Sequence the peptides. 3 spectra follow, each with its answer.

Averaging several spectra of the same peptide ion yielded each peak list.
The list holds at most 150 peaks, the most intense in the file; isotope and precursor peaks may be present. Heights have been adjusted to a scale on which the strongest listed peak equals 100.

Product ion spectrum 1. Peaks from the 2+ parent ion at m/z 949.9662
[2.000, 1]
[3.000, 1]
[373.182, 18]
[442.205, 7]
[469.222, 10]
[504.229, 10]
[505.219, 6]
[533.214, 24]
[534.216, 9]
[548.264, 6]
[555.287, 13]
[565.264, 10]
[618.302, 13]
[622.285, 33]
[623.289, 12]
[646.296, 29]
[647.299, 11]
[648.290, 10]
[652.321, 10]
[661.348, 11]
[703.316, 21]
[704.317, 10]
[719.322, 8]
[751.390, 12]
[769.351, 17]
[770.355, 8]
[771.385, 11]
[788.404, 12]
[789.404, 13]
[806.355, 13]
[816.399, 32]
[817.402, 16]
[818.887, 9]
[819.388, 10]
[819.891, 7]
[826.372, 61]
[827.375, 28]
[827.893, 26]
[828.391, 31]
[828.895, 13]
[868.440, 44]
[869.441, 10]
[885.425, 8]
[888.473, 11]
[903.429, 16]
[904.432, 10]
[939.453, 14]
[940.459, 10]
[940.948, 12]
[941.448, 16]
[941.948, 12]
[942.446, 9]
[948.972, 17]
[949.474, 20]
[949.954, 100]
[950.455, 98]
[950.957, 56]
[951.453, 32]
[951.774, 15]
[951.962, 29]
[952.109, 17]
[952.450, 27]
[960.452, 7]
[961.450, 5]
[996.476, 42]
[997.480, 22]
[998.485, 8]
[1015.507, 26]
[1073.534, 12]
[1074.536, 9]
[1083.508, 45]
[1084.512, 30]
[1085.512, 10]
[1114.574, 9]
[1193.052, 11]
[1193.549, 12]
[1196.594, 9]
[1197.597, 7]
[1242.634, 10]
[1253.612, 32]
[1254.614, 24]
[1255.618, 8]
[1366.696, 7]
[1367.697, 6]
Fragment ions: 565.264 (y5+); 622.285 (y6+); 769.351 (y7+); 826.372 (y8+); 939.453 (y9+); 996.476 (y10+); 1083.508 (y11+); 1196.594 (y12+); 1253.612 (y13+); 1366.696 (y14+); 827.893 (y16++); 373.182 (b3+); 533.214 (b4+); 646.296 (b5+); 703.316 (b6+); 816.399 (b7+); 903.429 (b8+); 960.452 (b9+); 1073.534 (b10+); 618.302 (y13-H2O++); 818.887 (y16-H2O++); 885.425 (b8-H2O+); 505.219 (a4+); 788.404 (a7+); 940.948 (p-H2O++); 941.448 (p-NH3++); 949.954 (p++); 534.216 (b4+ 13C); 623.289 (y6+ 13C); 647.299 (b5+ 13C); 704.317 (b6+ 13C); 770.355 (y7+ 13C); 817.402 (b7+ 13C); 819.388 (y16-H2O++ 13C); 819.891 (y16-H2O++ 13C2); 827.375 (y8+ 13C); 828.391 (y16++ 13C); 828.895 (y16++ 13C2); 904.432 (b8+ 13C); 940.459 (y9+ 13C); 941.948 (p-NH3++ 13C); 942.446 (p-NH3++ 13C2); 950.455 (p++ 13C); 950.957 (p++ 13C2); 951.453 (p++ 13C3); 961.450 (b9+ 13C); 997.480 (y10+ 13C); 998.485 (y10+ 13C2); 1074.536 (b10+ 13C); 1084.512 (y11+ 13C); 1085.512 (y11+ 13C2); 1197.597 (y12+ 13C); 1254.614 (y13+ 13C); 1255.618 (y13+ 13C2); 1367.697 (y14+ 13C)
Suggested sequence: MLQC(cam)LGLSGLGFGGGFER [99%]

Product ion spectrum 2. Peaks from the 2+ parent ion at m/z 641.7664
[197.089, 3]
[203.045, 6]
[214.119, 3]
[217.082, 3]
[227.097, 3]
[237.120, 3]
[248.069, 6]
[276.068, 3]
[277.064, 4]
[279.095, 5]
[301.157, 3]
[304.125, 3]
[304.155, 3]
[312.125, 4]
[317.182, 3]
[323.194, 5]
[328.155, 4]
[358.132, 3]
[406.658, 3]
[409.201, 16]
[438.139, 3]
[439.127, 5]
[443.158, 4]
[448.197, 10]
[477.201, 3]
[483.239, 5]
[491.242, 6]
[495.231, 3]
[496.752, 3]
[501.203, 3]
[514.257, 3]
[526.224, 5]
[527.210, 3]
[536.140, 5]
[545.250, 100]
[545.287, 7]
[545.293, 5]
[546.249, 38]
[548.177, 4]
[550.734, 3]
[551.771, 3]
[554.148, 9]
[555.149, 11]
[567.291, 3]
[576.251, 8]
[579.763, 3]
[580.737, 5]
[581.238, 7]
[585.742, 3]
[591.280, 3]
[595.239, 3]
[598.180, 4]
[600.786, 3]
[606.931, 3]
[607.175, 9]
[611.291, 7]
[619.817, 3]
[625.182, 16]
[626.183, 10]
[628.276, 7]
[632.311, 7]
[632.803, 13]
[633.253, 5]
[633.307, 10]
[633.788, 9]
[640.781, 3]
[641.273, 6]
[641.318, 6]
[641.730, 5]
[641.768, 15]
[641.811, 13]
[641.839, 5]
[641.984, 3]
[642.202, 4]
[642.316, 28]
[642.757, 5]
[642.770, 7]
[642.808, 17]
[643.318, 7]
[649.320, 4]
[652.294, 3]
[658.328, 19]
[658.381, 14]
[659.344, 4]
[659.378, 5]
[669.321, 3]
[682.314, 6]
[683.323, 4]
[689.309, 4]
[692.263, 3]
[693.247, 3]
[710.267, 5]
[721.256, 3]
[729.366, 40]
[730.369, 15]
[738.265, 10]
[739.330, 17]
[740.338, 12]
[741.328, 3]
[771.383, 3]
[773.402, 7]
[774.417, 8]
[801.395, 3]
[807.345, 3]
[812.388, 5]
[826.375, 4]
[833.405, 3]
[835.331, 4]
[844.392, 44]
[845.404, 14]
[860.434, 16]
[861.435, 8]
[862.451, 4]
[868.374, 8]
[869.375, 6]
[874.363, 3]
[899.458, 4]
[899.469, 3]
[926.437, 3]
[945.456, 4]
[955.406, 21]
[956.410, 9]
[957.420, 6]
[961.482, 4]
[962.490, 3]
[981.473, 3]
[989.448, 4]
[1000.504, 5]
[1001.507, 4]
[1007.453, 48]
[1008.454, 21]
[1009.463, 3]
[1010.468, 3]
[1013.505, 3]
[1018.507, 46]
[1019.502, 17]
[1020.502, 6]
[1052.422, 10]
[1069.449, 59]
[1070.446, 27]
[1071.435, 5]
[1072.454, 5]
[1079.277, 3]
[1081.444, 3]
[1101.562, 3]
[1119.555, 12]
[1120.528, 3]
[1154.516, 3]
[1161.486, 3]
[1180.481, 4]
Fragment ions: 448.197 (y4+); 545.250 (y5+); 658.328 (y6+); 729.366 (y7+); 844.392 (y8+); 1007.453 (y9+); 439.127 (b3+); 554.148 (b4+); 625.182 (b5+); 738.265 (b6+); 826.375 (y8-H2O+); 989.448 (y9-H2O+); 495.231 (y9-H2O++); 536.140 (b4-H2O+); 607.175 (b5-H2O+); 248.069 (a2+); 710.267 (a6+); 633.253 (p-NH3++); 546.249 (y5+ 13C); 626.183 (b5+ 13C); 730.369 (y7+ 13C); 845.404 (y8+ 13C); 1008.454 (y9+ 13C); 1009.463 (y9+ 13C2); 1010.468 (y9+ 13C3)
Suggested sequence: N(deam)C(cam)YDALPEN(deam)GK [99%]
Protein's organism: Zea mays

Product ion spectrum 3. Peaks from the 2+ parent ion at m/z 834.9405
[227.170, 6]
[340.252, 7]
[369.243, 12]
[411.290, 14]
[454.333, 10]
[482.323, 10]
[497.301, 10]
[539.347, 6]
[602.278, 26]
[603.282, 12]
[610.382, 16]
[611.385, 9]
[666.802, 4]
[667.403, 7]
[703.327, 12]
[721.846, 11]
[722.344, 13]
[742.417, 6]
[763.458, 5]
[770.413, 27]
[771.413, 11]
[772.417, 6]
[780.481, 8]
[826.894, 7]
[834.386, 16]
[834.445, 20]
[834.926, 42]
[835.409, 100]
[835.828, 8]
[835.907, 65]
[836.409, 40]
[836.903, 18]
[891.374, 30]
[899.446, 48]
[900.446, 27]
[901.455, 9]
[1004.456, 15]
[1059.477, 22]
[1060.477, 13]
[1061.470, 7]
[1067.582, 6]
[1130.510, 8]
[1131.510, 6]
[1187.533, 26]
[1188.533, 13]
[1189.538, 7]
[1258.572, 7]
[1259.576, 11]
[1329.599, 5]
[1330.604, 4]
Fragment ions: 602.278 (y6+); 703.327 (y7+); 899.446 (y9+); 1059.477 (y10+); 1130.510 (y11+); 1187.533 (y12+); 1258.572 (y13+); 1329.599 (y14+); 721.846 (y15++); 227.170 (b2+); 340.252 (b3+); 411.290 (b4+); 482.323 (b5+); 539.347 (b6+); 610.382 (b7+); 770.413 (b8+); 1067.582 (b11+); 454.333 (a5+); 742.417 (a8+); 834.926 (p++); 369.243 (int LLAA); 603.282 (y6+ 13C); 611.385 (b7+ 13C); 722.344 (y15++ 13C); 771.413 (b8+ 13C); 772.417 (b8+ 13C2); 900.446 (y9+ 13C); 901.455 (y9+ 13C2); 1060.477 (y10+ 13C); 1061.470 (y10+ 13C2); 1131.510 (y11+ 13C); 1188.533 (y12+ 13C); 1189.538 (y12+ 13C2); 1330.604 (y14+ 13C)
Suggested sequence: LLLAAGAC(cam)PVTPDSAGR [99%]

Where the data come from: The sample comes from Zea mays. Fragmentation technique: CID.